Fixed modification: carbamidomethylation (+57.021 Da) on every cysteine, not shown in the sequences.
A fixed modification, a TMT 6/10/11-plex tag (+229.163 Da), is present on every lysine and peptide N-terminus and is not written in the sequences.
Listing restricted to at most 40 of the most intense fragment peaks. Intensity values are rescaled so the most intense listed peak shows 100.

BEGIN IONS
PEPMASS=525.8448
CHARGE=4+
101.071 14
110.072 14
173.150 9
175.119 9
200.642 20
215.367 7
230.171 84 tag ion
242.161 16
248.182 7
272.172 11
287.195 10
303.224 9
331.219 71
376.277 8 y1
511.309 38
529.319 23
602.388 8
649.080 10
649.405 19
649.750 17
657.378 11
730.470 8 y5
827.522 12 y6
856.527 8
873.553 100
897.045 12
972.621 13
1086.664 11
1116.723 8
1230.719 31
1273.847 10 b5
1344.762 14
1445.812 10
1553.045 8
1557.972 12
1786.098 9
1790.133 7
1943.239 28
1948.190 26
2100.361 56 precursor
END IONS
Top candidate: SLKEKPPISGK
Match probability: 90%
Chemical formula: C85[13C]16H174N18[15N]4O24
Monoisotopic mass: 2099.3490 Da
Mass error: +0.5 ppm
Explained intensity: 22%
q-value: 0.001
Species: Homo sapiens
Precursor neutral mass: 2099.350 Da
Stretches of unproven order: S1-K5, P7-G10

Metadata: Sample from Homo sapiens. Experimental condition: strain: iPSC line with NKX2-1 GFP and SFTPC tdTomato reporters; material: iPSC-derived alveolar epithelial type 2 cells; genotype: doxycycline-inducible KRAS G12D in AAVS1; extract: whole proteome; tmt mix: doxycycline vs vehicle. The enzyme used for digestion was trypsin. Instrument used: Q Exactive HF-X. Peaks come from MaxQuant's processed lists, in which most multiply charged fragments are given as 1+.